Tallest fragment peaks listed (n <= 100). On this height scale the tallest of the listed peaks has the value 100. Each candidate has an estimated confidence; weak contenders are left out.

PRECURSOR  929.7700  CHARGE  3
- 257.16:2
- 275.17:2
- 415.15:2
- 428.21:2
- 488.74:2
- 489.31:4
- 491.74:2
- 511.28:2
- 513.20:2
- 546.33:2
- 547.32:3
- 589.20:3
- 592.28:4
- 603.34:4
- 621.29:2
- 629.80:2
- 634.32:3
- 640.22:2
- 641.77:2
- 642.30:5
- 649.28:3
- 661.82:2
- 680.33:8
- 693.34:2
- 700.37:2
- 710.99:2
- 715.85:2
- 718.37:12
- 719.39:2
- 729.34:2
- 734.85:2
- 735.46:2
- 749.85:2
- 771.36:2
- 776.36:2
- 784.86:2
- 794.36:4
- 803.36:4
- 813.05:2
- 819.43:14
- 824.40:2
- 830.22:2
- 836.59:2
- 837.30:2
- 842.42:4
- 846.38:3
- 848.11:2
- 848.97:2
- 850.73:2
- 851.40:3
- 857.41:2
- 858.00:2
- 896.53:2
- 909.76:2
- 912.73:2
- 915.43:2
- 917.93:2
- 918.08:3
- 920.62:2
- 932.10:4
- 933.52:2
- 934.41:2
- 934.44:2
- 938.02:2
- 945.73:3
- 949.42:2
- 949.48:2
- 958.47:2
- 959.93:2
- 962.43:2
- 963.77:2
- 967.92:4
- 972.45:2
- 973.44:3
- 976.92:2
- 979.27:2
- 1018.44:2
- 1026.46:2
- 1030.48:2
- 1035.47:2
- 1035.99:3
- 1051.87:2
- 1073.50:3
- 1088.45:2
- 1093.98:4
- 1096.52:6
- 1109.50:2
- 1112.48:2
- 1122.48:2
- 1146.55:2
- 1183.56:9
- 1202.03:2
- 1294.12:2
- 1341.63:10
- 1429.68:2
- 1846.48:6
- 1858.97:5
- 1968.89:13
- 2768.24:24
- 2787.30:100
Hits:
* SDPDKVSLNSTNTSSASNYTN[Deamidated]GGTIQK | confident
Chemical formula: C113H183N33O49; Explained intensity: 55%; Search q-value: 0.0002; Species: Caulobacter vibrioides; Residues whose order the peaks leave open: S1-D4, K5-V6, N9-N12, S15-A16, T24-I25, Q26-K27
Assignments: y2 (275.17), y4 (489.31), y5 (546.33), y6 (603.34), y7 (718.37), y8 (819.43), y9++ (491.74), y10 (1096.52), y11 (1183.56), y11++ (592.28), y13 (1341.63), y19++ (973.44), y21++ (1073.50), b4 (415.15), b6 (642.30), b7 (729.34), b8 (842.42), b12++ (629.80), b13++ (680.33), b17++ (846.38), b19 (1968.89), b20++ (1035.47), y7-H2O (700.37), b10-NH3 (1026.46), b12-NH3++ (621.29), b16-NH3++ (794.36), b22-H2O++ (1112.48), precursor (2787.30)

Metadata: Derived from Caulobacter vibrioides NA1000. Digested with trypsin. What were the spectra measured on? timsTOF Pro.